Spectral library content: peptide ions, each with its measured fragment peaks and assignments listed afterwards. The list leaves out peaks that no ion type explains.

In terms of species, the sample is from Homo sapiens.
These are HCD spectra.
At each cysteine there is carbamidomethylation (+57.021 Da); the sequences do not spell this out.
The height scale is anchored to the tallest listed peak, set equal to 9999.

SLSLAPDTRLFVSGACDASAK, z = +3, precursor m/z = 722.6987
- 120.081, 283 <immonium F>
- 129.102, 727 <y1-H2O>
- 130.086, 303 <y1-NH3>
- 147.112, 806 <y1>
- 173.128, 8188 <a2>
- 201.123, 4624 <b2>
- 218.149, 362 <y2>
- 254.148, 302 <internal SLA-H2O>
- 270.144, 1968 <b3-H2O>
- 272.158, 762 <internal SLA>
- 288.154, 1683 <b3>
- 305.180, 410 <y3>
- 359.191, 393 <y4-NH3>
- 376.218, 1334 <y4>
- 383.227, 1190 <b4-H2O>
- 444.283, 318 <a5>
- 454.266, 656 <b5-H2O>
- 472.275, 652 <b5>
- 651.273, 394 <y6>
- 733.355, 208 <y14-NH3 2+>
- 741.872, 4960 <y14 2+>
- 779.328, 302 <y8>
- 838.897, 235 <y16-H2O 2+>
- 839.404, 404 <y16-H2O 2+ M+1>
- 847.909, 9999 <y16 2+>
- 866.364, 1262 <y9>
- 874.920, 259 <y17-NH3 2+>
- 883.426, 4311 <y17 2+>
- 965.429, 235 <y10>
- 983.485, 5131 <y19 2+>
P(correct): 0.99